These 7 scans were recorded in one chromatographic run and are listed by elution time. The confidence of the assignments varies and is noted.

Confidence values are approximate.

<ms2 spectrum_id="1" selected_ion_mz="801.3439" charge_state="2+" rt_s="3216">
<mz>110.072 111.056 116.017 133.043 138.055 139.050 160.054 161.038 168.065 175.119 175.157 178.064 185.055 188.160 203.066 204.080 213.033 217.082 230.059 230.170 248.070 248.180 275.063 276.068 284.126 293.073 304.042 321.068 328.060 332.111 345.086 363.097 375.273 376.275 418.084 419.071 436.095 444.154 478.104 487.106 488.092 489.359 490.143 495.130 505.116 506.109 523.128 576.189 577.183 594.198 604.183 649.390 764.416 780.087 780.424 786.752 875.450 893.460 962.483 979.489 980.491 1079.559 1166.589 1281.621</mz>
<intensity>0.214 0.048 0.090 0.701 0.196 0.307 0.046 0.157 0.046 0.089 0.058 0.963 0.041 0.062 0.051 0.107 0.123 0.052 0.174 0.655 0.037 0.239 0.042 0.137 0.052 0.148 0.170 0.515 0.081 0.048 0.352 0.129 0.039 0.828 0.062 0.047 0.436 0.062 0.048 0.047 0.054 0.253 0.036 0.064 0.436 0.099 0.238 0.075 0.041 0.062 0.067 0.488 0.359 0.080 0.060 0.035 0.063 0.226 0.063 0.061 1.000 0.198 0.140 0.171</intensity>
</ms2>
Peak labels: 376.275 [y1 +K[+229.1629]], 489.359 [y2 +I], 649.390 [y3 +C[+57.0215]], 764.416 [y4 +D], 893.460 [y5 +E], 980.491 [y6 +S], 1079.559 [y7 +V], 1166.589 [y8 +S], 1281.621 [y9 +D], 321.068 [b2 +C[+57.0215]C[+57.0215]], 436.095 [b3 +D], 523.128 [b4 +S], 875.450 [y5-H2O], 962.483 [y6-H2O], 418.084 [b3-H2O], 505.116 [b4-H2O], 604.183 [b5-H2O], 133.043 [a1], 293.073 [a2], 495.130 [a4], 185.055 [internal-DS-H2O], 203.066 [internal-DS], 217.082 [internal-SE], 332.111 [internal-SED], 345.086 [internal-C[+57.0215]DS-H2O], 363.097 [internal-C[+57.0215]DS], 230.170 [tag ion]
Possible sequences:
#1 C[+57.0215]C[+57.0215]DSVSEDC[+57.0215]IK[+229.1629] (secure)
Calculated mass: 1600.6734 Da; Precursor error: -0.1 ppm

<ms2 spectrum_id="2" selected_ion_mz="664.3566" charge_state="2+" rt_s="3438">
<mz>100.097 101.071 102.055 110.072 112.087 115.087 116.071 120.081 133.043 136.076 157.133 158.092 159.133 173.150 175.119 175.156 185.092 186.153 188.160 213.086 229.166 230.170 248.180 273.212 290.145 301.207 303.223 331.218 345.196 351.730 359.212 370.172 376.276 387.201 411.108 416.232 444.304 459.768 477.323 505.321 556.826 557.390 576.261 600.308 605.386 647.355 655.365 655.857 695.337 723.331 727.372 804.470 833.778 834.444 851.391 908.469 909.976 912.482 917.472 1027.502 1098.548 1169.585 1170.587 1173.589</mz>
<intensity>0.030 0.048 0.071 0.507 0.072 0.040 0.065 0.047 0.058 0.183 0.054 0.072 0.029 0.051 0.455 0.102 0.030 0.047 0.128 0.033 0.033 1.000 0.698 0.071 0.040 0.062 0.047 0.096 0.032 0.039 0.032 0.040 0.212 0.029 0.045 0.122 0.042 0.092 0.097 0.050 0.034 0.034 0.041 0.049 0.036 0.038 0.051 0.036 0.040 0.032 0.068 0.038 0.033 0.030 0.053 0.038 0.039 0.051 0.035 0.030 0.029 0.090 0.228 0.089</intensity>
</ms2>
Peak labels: 376.276 [y1 +K[+229.1629]], 477.323 [y2 +T], 605.386 [y3 +Q], 912.482 [y5 +C[+57.0215]F], 1027.502 [y6 +N[+0.9840]], 301.207 [b1 +[+229.1629]-A], 416.232 [b2 +N[+0.9840]], 576.261 [b3 +C[+57.0215]], 723.331 [b4 +F], 851.391 [b5 +Q], 273.212 [a1], 695.337 [a4], 101.071 [imm(Q)], 120.081 [imm(F)], 133.043 [imm(C(cam))], 230.170 [tag ion]
Possible sequences:
#1 [+229.1629]-AN[+0.9840]C[+57.0215]FQTK[+229.1629] (favoured)

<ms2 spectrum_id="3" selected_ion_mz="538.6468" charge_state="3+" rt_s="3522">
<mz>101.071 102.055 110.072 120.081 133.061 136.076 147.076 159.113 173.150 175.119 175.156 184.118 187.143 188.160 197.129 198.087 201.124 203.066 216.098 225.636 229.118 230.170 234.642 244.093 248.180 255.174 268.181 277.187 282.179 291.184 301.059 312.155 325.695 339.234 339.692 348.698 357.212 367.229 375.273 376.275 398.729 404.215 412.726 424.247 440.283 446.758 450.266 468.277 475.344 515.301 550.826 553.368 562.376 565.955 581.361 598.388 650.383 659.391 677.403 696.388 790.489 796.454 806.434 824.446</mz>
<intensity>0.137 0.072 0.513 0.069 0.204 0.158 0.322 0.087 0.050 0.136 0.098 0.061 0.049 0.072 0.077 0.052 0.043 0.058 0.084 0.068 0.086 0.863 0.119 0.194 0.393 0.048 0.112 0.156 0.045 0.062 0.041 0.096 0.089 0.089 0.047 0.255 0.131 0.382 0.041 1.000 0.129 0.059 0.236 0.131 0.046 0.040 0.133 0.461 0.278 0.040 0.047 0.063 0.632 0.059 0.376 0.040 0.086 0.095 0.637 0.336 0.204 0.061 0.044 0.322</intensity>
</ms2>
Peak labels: 376.275 [y1 +K[+229.1629]], 475.344 [y2 +V], 562.376 [y3 +S], 677.403 [y4 +D], 790.489 [y5 +I], 367.229 [b1 +[+229.1629]-H], 184.118 [b1++], 468.277 [b2 +T], 234.642 [b2++], 581.361 [b3 +L], 291.184 [b3++], 696.388 [b4 +N[+0.9840]], 348.698 [b4++], 824.446 [b5 +Q], 412.726 [b5++], 659.391 [y4-H2O], 450.266 [b2-H2O], 225.636 [b2-H2O++], 282.179 [b3-H2O++], 339.692 [b4-H2O++], 806.434 [b5-H2O], 404.215 [b5-NH3++], 339.234 [a1], 440.283 [a2], 553.368 [a3], 796.454 [a5], 201.124 [internal-LN[+0.9840]-CO], 203.066 [internal-DS], 216.098 [internal-N[+0.9840]Q-CO], 229.118 [internal-LN[+0.9840]], 244.093 [internal-N[+0.9840]Q], 101.071 [imm(Q)], 110.072 [imm(H)], 230.170 [tag ion]
Possible sequences:
#1 [+229.1629]-HTLN[+0.9840]QIDSVK[+229.1629] (secure)
Calculated mass: 1612.9190 Da; Precursor error: -0.3 ppm; From protein: Alpha-2-HS-glycoprotein (AHSG, P12763)

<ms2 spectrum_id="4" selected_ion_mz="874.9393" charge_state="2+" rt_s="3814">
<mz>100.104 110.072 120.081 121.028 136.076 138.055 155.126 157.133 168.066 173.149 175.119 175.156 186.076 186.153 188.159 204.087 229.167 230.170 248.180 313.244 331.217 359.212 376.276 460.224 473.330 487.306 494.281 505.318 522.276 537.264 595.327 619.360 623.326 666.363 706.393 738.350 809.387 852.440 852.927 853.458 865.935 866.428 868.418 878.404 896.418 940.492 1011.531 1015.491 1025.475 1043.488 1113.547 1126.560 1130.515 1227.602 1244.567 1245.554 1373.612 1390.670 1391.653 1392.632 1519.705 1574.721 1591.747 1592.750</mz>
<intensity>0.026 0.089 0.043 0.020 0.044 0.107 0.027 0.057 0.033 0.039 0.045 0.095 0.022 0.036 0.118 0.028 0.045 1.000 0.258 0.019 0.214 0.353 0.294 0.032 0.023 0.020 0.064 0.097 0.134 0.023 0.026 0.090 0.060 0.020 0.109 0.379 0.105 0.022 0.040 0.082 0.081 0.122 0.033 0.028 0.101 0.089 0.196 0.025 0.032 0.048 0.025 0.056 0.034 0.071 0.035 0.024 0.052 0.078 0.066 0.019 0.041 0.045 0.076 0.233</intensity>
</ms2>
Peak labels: 376.276 [y1 +K[+229.1629]], 505.318 [y2 +Q[+0.9840]], 619.360 [y3 +N], 706.393 [y4 +S], 853.458 [y5 +F], 940.492 [y6 +S], 1011.531 [y7 +A], 1126.560 [y8 +D], 1227.602 [y9 +T], 1390.670 [y10 +Y], 359.212 [b1 +[+229.1629]-E], 522.276 [b2 +Y], 623.326 [b3 +T], 738.350 [b4 +D], 809.387 [b5 +A], 896.418 [b6 +S], 1043.488 [b7 +F], 1130.515 [b8 +S], 1244.567 [b9 +N], 1373.612 [b10 +Q[+0.9840]], 487.306 [y2-H2O], 878.404 [b6-H2O], 1025.475 [b7-H2O], 331.217 [a1], 494.281 [a2], 595.327 [a3], 1015.491 [a7], 865.935 [p-H2O++], 866.428 [p-NH3++], 120.081 [imm(F)], 136.076 [imm(Y)], 230.170 [tag ion]
Possible sequences:
#1 [+229.1629]-EYTDASFSNQ[+0.9840]K[+229.1629] (secure)
Calculated mass: 1747.8670 Da; Precursor error: -1.7 ppm; From protein: ferroxidase (CP, A0A3Q1NJB1)

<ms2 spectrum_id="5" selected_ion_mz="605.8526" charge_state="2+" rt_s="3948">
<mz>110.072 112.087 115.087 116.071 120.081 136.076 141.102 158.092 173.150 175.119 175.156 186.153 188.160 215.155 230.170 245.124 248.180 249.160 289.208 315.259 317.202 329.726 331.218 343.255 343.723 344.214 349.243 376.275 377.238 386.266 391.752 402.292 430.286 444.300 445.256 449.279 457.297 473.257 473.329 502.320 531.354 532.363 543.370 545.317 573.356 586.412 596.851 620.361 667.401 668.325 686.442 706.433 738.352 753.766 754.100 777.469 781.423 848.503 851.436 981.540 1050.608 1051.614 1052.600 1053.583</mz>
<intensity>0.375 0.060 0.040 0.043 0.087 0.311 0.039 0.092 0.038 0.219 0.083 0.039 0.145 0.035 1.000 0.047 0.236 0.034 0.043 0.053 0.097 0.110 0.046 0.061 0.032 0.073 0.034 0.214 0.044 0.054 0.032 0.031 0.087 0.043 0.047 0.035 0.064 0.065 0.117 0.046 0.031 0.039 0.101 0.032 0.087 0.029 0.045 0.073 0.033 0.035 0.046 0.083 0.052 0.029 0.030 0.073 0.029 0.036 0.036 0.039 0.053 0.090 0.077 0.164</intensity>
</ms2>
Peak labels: 175.119 [y1 +R], 331.218 [b1 +[+229.1629]-T], 444.300 [b2 +L], 543.370 [b3 +V], 706.433 [b4 +Y], 777.469 [b5 +A], 848.503 [b6 +A], 158.092 [y1-NH3], 245.124 [y2-NH3], 596.851 [p-H2O++], 112.087 [imm(R-NH3)], 136.076 [imm(Y)], 230.170 [tag ion]
Possible sequences:
#1 [+229.1629]-TLVYAATSR (favoured)

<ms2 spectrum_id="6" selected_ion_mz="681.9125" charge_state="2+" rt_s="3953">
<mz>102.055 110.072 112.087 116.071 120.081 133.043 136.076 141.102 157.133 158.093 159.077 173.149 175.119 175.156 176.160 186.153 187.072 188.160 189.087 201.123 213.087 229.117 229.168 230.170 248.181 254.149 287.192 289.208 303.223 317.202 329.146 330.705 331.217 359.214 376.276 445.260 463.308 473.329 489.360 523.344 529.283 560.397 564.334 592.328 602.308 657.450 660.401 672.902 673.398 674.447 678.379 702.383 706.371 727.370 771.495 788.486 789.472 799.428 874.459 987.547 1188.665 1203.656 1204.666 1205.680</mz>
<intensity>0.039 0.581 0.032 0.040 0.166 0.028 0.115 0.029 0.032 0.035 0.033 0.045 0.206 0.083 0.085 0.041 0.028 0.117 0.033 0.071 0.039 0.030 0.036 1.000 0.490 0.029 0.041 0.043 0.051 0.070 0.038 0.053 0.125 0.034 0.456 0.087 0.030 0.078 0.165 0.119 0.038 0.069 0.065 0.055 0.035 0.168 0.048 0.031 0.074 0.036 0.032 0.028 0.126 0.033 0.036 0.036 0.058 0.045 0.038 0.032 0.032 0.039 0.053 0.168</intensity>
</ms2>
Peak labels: 376.276 [y1 +K[+229.1629]], 489.360 [y2 +L], 560.397 [y3 +A], 657.450 [y4 +P], 771.495 [y5 +N], 287.192 [b1 +[+229.1629]-G], 445.260 [b3 +SA], 592.328 [b4 +F], 706.371 [b5 +N], 874.459 [b7 +PA], 987.547 [b8 +L], 564.334 [a4], 678.379 [a5], 672.902 [p-H2O++], 673.398 [p-NH3++], 120.081 [imm(F)], 230.170 [tag ion]
Possible sequences:
#1 [+229.1629]-GSAFNPALK[+229.1629] (secure)
Calculated mass: 1361.8073 Da; Precursor error: +2.3 ppm; From protein: Ig heavy chain variable region (A0A6B9SDP2); Termini: one end was not made by the enzyme

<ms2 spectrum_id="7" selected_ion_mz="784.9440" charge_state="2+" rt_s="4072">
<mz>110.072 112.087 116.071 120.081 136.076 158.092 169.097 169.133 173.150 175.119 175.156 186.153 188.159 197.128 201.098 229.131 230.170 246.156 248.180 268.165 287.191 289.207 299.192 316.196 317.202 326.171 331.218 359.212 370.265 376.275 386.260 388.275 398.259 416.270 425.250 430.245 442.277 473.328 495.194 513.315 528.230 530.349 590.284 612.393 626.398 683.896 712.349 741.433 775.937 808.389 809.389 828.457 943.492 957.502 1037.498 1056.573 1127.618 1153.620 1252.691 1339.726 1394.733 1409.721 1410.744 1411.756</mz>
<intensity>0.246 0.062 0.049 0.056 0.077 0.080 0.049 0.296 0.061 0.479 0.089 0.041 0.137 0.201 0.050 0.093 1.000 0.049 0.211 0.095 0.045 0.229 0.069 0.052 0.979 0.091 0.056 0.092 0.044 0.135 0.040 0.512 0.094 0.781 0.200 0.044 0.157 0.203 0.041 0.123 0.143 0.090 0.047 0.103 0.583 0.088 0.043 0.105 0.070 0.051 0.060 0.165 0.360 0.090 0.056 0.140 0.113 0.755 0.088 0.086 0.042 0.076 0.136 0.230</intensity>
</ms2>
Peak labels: 175.119 [y1 +R], 246.156 [y2 +A], 442.277 [y4 +PV], 626.398 [y6 +IA], 957.502 [y9 +ESD], 1153.620 [y11 +PV], 1252.691 [y12 +V], 317.202 [b1 +[+229.1629]-S], 416.270 [b2 +V], 612.393 [b4 +PV], 741.433 [b5 +E], 943.492 [b7 +SD], 1056.573 [b8 +I], 1127.618 [b9 +A], 158.092 [y1-NH3], 229.131 [y2-NH3], 425.250 [y4-NH3], 398.259 [b2-H2O], 289.207 [a1], 388.275 [a2], 775.937 [p-H2O++], 169.097 [internal-AP], 169.133 [internal-VP-CO], 197.128 [internal-VP], 268.165 [internal-APV], 326.171 [internal-PVE], 528.230 [internal-PVESD], 112.087 [imm(R-NH3)], 230.170 [tag ion]
Possible sequences:
#1 [+229.1629]-SVPVESDIAPVAR (secure)
Calculated mass: 1567.8773 Da; Precursor error: -2.4 ppm; From protein: Alpha-2-macroglobulin (A2M, Q7SIH1); Termini: one end was not made by the enzyme

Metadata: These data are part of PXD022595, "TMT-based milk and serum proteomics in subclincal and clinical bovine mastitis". The sample derives from Bos taurus. Naturally occurring bovine mastitis was studied by quantifying milk and serum proteome changes in healthy cows, cows with subclinical mastitis and cows with clinical mastitis. Samples from individual cows were TMT sixplex labelled together with a pooled internal standard and analysed by shotgun LC-MS/MS; these runs are the serum sets. The sample: material: serum. The protease used was trypsin. Analysis was carried out on Q Exactive.